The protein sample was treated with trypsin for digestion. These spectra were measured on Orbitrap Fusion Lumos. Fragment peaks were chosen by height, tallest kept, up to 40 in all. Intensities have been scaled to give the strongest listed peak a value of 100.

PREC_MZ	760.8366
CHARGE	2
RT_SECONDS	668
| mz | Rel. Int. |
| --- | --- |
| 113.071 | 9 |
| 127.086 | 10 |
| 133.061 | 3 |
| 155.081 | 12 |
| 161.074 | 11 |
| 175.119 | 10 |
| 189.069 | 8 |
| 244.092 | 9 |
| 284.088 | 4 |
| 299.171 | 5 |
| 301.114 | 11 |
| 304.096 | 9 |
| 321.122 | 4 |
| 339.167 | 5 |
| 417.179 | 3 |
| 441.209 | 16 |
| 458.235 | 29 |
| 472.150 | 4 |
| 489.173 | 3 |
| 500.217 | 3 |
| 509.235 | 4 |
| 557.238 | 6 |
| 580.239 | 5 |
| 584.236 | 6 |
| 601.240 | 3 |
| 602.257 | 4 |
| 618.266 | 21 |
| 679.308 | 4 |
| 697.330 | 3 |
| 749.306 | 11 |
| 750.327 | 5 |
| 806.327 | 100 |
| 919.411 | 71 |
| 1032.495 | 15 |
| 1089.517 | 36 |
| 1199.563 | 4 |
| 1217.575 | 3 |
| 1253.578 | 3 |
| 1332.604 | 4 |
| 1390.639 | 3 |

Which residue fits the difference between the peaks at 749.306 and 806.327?
Difference 57.021, in line with glycine (G) (residue mass 57.021).

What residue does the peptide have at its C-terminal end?
R, that is, arginine.

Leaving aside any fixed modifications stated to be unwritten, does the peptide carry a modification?
Yes: carbamidomethylation on C10.

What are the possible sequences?
  GMDQGLLGMC(cam)PGER (near certain)

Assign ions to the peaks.
175.12  y1 +R
458.24  y4 +PGE
618.27  y5 +C(cam)
749.31  y6 +M
806.33  y7 +G
919.41  y8 +L
1032.50  y9 +L
1089.52  y10 +G
1217.58  y11 +Q
1332.60  y12 +D
189.07  b2 +GM
304.10  b3 +D
489.17  b5 +QG
602.26  b6 +L
441.21  y4-NH3
601.24  y5-NH3
1199.56  y11-H2O
472.15  b5-NH3
697.33  b7-H2O
161.07  a2
127.09  PG-CO internal
155.08  PG internal
244.09  DQ internal
299.17  QGL internal
301.11  DQG internal